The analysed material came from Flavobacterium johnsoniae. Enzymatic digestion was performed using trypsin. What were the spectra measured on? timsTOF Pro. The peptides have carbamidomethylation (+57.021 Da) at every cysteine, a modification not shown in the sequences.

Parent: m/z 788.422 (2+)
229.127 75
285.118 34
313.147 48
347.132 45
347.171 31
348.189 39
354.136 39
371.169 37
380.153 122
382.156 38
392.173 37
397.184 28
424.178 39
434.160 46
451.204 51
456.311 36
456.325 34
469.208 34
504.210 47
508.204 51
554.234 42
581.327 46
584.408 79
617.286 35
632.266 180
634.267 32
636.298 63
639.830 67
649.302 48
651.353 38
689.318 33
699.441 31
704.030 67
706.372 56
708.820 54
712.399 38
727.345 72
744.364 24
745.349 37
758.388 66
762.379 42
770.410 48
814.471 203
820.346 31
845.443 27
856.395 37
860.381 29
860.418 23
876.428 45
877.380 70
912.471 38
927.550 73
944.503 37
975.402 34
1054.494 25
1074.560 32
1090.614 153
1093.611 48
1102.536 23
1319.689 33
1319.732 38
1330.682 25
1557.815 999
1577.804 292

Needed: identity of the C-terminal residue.
It is lysine (K).

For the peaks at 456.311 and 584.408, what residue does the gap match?
Subtraction gives 128.097, which matches the residue mass of lysine (K) (128.095).

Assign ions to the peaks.
y(4) at 456.311; y(5) at 584.408; y(6) at 699.441; y(7) at 814.471; y(8) at 927.550; y(9) at 1090.614; y(10) 2+ at 581.327; y(12) at 1319.732; b(6) at 649.302; b(7) at 762.379; b(12) at 1330.682; y(12)-H2O 2+ at 651.353; b(4)-H2O at 397.184; b(5)-NH3 at 469.208; b(6)-NH3 at 632.266; b(7)-H2O at 744.364; b(7)-NH3 at 745.349; b(8)-NH3 at 860.381; b(9)-NH3 at 975.402; b(10)-H2O at 1102.536; b(13)-H2O 2+ at 706.372; a(2) at 229.127; internal AYI at 348.189

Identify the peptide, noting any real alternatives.
QQGTAYIDDKPIVK
Estimated probability: 99%

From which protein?
Beta-hydroxyacyl-(Acyl-carrier-protein) dehydratase, FabA/FabZ (Fjoh_4689, A5FAT7), residues 115 to 128.

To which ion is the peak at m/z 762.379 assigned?
The ion b(7) gives the peak at m/z 762.379; it corresponds to the first 7 residues (QQGTAYI), charge 1+.

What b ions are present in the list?
b6, b7 and b12.

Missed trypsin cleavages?
No site was missed.